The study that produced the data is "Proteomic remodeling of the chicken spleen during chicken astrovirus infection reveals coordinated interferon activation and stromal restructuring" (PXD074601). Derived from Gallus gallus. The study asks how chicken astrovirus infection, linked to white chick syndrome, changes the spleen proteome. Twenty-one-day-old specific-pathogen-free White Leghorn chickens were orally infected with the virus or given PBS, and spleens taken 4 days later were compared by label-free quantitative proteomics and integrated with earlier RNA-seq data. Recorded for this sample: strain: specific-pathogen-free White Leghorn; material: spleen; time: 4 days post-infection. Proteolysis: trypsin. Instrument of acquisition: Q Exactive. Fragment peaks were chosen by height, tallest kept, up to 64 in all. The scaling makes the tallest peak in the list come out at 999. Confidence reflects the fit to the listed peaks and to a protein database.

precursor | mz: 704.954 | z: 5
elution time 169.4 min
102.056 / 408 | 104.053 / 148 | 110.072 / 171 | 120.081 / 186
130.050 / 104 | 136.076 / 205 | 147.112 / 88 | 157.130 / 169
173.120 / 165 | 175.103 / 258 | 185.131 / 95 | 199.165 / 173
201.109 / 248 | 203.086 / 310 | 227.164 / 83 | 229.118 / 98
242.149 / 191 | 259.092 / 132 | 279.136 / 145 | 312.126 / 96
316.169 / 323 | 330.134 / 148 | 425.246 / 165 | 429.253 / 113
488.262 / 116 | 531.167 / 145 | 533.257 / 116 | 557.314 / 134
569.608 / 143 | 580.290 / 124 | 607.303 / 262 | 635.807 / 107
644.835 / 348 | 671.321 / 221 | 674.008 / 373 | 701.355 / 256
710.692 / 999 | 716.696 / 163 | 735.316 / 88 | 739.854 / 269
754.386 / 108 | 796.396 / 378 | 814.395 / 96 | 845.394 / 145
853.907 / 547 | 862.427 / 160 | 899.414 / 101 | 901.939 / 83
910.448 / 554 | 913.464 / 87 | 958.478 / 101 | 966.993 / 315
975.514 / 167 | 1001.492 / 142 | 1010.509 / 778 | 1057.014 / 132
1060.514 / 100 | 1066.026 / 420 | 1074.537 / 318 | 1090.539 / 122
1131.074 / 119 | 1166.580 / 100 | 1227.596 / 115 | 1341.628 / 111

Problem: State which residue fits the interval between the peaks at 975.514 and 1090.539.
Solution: Subtraction gives 115.025, which matches the residue mass of aspartate (D) (115.027).

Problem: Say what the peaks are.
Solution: 862.43: y7, 975.51: y8, 488.26: y8++, 1090.54: y9, 1227.60: y10, 1341.63: y11, 671.32: y11++, 739.85: y12++, 796.40: y13++, 853.91: y14++, 569.61: y14+++, 910.45: y15++, 607.30: y15+++, 966.99: y16++, 1010.51: y17++, 674.01: y17+++, 1074.54: y18++, 716.70: y18+++, 1131.07: y19++, 754.39: y19+++, 203.09: b2, 316.17: b3, 429.25: b4, 557.31: b5, 1060.51: b10, 845.39: y7-NH3, 958.48: y8-NH3, 901.94: y15-NH3++, 1066.03: y18-NH3++, 814.40: b8-H2O, 913.46: b9-H2O, 701.36: p-H2O^5, 229.12: int. VE, 242.15: int. IQ, 259.09: int. EE, 102.06: imm. E, 104.05: imm. M, 110.07: imm. H

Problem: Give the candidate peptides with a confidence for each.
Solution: MALIQMGSVEEAIQSLIDLHNHDLGENHHLR - secure, 99%

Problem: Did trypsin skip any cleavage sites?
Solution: No.

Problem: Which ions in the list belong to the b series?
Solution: b2, b3, b4, b5 and b10.